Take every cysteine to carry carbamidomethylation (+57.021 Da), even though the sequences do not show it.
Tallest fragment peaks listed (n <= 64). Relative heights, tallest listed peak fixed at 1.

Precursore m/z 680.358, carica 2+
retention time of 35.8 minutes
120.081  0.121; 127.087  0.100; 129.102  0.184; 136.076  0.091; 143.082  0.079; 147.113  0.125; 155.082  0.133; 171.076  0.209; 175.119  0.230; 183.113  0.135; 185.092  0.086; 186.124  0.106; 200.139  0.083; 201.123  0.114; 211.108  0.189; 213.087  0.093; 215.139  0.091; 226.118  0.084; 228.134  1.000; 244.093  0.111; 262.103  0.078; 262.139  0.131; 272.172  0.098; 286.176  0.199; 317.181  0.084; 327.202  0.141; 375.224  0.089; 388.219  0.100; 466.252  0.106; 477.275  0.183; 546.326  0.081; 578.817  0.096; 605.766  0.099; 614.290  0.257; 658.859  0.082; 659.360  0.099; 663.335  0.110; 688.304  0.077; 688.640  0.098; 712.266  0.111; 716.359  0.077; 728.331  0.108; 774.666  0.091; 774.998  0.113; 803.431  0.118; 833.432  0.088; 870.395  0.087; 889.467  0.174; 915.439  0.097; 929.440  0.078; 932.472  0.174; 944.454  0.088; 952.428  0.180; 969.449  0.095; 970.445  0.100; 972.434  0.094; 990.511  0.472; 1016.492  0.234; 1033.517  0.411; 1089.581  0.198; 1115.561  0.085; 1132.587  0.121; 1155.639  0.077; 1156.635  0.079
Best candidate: LNVTEQEK(carb)IDK
Conf.: 90%
Modified residues: carbamylation on K8
Formula: C57H98N16O22
Bonds covered: 8 of 10
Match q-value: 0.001
Protein match: Alpha-enolase (ENO1, P06733)
Measured neutral mass: 1358.701 Da
Order taken from the database: L1-N2, Q6-E7
Assigned peaks:
| m/z | ion |
|---|---|
| 129.102 | y1-H2O |
| 147.113 | y1 |
| 200.139 | a2 |
| 211.108 | b2-NH3 |
| 228.134 | b2 |
| 262.139 | y2 |
| 327.202 | b3 |
| 375.224 | y3 |
| 546.326 | y4 |
| 803.431 | y6 |
| 915.439 | y7-NH3 |
| 932.472 | y7 |
| 1016.492 | y8-NH3 |
| 1033.517 | y8 |
| 1115.561 | y9-NH3 |
| 1132.587 | y9 |

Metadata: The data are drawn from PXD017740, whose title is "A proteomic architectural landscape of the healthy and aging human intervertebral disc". Organism: Homo sapiens. Sample details: material: intervertebral disc; extract: 4M guanidine hydrochloride extract, tryptic peptides; fraction: high pH reversed-phase fraction 2. Digested with trypsin. Instrument: Orbitrap Fusion Lumos (fragmentation by HCD).